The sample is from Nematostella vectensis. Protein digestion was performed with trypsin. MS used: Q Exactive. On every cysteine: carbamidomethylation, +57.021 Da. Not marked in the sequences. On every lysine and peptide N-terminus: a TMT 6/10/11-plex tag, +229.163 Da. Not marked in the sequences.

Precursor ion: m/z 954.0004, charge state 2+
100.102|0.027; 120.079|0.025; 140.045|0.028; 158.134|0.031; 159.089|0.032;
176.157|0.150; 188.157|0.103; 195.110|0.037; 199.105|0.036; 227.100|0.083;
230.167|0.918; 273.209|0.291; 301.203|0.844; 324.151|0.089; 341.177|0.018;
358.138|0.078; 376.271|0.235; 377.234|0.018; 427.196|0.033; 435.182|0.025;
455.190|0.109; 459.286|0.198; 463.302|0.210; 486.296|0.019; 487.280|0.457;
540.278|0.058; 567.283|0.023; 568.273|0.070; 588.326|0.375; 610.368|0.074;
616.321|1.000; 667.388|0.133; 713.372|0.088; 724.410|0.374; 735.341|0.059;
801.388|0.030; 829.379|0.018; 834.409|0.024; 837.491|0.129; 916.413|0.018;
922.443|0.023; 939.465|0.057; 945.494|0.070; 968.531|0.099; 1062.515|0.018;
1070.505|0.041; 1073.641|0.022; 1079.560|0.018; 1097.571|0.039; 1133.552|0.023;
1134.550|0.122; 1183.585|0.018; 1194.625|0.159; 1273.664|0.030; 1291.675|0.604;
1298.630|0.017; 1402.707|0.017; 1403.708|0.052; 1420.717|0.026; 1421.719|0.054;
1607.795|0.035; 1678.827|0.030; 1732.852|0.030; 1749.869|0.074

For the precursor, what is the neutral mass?
1905.986 Da, which is the difference m/z − 1.00728 multiplied by 2.

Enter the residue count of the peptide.
The peptide is 13 residues long.

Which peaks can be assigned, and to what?
120.079,F immonium
159.089,W immonium
195.110,int PP
199.105,int EP-CO
227.100,int EP
230.167,whole tag
273.209,a1
301.203,b1
324.151,int EPP
358.138,int PEM
376.271,y1
455.190,int PPEM
459.286,a2
463.302,y2
487.280,b2
568.273,int PPEMI
588.326,a3
610.368,y3
616.321,b3
667.388,y4
713.372,b4
724.410,y5
837.491,y6
939.465,b6
968.531,y7
1070.505,b7
1079.560,y8-H2O
1097.571,y8
1183.585,b8
1194.625,y9
1273.664,y10-H2O
1291.675,y10
1402.707,y11-H2O
1420.717,y11

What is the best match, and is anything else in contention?
1) AWEPPEMIGGFSK (high, 90%)